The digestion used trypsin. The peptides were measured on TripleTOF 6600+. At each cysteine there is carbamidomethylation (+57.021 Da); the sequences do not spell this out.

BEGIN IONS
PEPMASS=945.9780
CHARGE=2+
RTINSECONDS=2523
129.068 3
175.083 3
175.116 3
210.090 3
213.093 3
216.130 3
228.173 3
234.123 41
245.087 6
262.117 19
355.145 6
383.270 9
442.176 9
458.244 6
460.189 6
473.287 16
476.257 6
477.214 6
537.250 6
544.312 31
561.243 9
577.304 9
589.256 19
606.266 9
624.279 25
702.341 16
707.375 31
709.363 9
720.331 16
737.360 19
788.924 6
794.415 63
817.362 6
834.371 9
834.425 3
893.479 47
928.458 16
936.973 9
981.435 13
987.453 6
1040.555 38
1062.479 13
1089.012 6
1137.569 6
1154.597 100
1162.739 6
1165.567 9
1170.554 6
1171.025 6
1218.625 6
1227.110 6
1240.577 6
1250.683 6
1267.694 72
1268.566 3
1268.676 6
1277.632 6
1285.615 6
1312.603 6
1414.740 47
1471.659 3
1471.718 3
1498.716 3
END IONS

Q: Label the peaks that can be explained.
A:
175.12 → y1
473.29 → y5
544.31 → y6
707.38 → y7
794.42 → y8
893.48 → y9
1040.56 → y10
1154.60 → y11
1267.69 → y12
1414.74 → y13
262.12 → b2
477.21 → b5
624.28 → b6
737.36 → b7
1137.57 → y11-NH3
245.09 → b2-NH3
460.19 → b5-NH3
606.27 → b6-H2O
720.33 → b7-NH3
834.37 → b8-NH3
981.44 → b9-NH3
1471.72 → b14-H2O
234.12 → a2
709.36 → a7
936.97 → prec-H2O++

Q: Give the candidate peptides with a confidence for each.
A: NFGGTFLNFVSYAAGAVR [99%]